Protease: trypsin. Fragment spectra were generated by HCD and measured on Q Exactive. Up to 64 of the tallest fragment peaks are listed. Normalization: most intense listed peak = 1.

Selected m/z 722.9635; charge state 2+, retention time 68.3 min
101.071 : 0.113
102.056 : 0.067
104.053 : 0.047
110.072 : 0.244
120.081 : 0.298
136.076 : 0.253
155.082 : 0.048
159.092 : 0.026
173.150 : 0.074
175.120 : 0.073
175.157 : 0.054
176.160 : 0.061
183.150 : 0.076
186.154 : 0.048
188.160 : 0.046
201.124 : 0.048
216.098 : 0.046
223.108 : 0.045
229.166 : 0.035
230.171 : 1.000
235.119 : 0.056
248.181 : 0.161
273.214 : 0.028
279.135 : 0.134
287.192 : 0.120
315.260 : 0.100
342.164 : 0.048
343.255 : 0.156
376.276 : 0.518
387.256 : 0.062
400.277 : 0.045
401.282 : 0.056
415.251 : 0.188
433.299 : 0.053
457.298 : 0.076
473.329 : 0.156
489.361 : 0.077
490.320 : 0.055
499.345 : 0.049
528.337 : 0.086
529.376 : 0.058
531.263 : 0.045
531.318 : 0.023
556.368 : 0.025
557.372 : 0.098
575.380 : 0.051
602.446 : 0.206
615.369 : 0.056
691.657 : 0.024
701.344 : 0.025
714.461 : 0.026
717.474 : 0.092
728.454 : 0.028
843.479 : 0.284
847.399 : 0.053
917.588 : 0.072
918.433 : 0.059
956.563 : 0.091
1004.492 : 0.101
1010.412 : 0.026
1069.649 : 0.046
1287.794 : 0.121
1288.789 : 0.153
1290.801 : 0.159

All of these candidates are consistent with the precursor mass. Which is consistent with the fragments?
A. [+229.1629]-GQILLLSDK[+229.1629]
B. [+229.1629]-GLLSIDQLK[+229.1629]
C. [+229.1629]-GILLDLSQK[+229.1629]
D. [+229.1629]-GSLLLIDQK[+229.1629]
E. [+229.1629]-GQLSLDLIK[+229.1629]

Answer: E

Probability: 99%
Fragment matches:
m/z 101.071: Q immonium
m/z 230.171: whole tag
m/z 287.192: b1
m/z 376.276: y1
m/z 387.256: a2
m/z 415.251: b2
m/z 489.361: y2
m/z 528.337: b3
m/z 602.446: y3
m/z 615.369: b4
m/z 717.474: y4
m/z 728.454: b5
m/z 843.479: b6
m/z 917.588: y6
m/z 956.563: b7
m/z 1069.649: b8